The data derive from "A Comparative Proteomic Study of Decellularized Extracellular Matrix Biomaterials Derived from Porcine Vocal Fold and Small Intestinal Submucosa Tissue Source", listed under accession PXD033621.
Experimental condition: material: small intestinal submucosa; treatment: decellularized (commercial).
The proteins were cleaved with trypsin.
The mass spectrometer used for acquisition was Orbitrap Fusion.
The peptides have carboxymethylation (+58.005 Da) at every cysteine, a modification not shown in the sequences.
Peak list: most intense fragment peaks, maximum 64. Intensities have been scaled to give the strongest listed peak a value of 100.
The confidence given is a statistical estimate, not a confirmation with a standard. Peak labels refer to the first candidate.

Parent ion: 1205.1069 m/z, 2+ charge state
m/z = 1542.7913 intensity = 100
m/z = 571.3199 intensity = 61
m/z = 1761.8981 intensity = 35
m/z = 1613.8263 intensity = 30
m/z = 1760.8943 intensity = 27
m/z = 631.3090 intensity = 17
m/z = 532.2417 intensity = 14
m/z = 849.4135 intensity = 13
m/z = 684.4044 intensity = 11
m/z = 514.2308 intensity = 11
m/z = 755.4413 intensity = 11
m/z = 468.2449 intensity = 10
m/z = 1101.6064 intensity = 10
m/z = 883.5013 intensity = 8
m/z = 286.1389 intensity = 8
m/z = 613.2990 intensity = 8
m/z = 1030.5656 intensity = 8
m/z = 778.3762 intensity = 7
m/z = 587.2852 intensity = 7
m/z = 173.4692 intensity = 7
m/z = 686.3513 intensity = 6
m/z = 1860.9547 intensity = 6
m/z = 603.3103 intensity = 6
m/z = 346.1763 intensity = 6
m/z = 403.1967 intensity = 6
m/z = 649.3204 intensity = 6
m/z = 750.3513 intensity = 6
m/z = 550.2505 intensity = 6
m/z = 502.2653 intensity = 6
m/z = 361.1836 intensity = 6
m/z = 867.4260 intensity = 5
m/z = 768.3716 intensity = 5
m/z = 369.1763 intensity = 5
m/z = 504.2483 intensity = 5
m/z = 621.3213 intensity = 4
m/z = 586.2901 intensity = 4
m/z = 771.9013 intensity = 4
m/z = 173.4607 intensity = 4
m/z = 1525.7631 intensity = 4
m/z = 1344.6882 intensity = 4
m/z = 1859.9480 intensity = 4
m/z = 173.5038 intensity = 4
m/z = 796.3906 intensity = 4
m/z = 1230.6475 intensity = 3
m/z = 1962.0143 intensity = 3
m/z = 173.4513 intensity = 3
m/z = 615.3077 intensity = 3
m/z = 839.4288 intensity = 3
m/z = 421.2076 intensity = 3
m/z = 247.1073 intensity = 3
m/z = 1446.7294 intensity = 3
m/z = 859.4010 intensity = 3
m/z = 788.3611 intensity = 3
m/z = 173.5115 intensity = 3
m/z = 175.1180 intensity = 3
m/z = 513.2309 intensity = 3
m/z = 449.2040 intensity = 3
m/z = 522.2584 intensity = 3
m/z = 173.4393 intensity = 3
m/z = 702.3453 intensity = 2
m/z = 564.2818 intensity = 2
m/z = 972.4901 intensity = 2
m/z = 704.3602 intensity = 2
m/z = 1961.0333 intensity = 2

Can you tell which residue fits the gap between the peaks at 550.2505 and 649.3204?
The peaks are 99.0699 apart, matching valine (V) with residue mass 99.0684.

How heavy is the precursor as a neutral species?
Multiplying (m/z − 1.00728) by 2 gives a neutral mass of 2408.199 Da.

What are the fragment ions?
y1 +R at 175.1180, y3 +GE at 361.1836, y5 +PL at 571.3199, y6 +L at 684.4044, y7 +A at 755.4413, y8 +Q at 883.5013, y9 +F at 1030.5656, y10 +A at 1101.6064, y11 +E at 1230.6475, y12 +N at 1344.6882, y14 +PT at 1542.7913, y14^2+ at 771.9013, y15 +A at 1613.8263, y16 +F at 1760.8943, y17 +V at 1859.9480, y18 +T at 1961.0333, b3 +EGV at 286.1389, b4 +Y at 449.2040, b5 +T at 550.2505, b6 +V at 649.3204, b7 +F at 796.3906, b8 +A at 867.4260, y14-NH3 at 1525.7631, y18-NH3^2+ at 972.4901, b5-H2O at 532.2417, b6-H2O at 631.3090, b7-H2O at 778.3762, b8-H2O at 849.4135, a4 at 421.2076, a5 at 522.2584, a6 at 621.3213, a8 at 839.4288, PTNEA internal at 513.2309, y16 isotope at 1761.8981, y17 isotope at 1860.9547

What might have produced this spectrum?
EGVYTVFAPTNEAFQALPLGER, 99%

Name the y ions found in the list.
y1, y3, y5, y6, y7, y8, y9, y10, y11, y12, y14, y15, y16, y17 and y18.

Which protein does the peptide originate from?
Transforming growth factor-beta-induced protein ig-h3 (TGFBI, O11780), residues 534 to 555; it is shared, with other genes numbering 13.

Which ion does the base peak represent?
You are looking at y14 at m/z 1542.7913, which corresponds to the last 14 residues (PTNEAFQALPLGER), charge 1+.

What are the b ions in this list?
b3, b4, b5, b6, b7 and b8.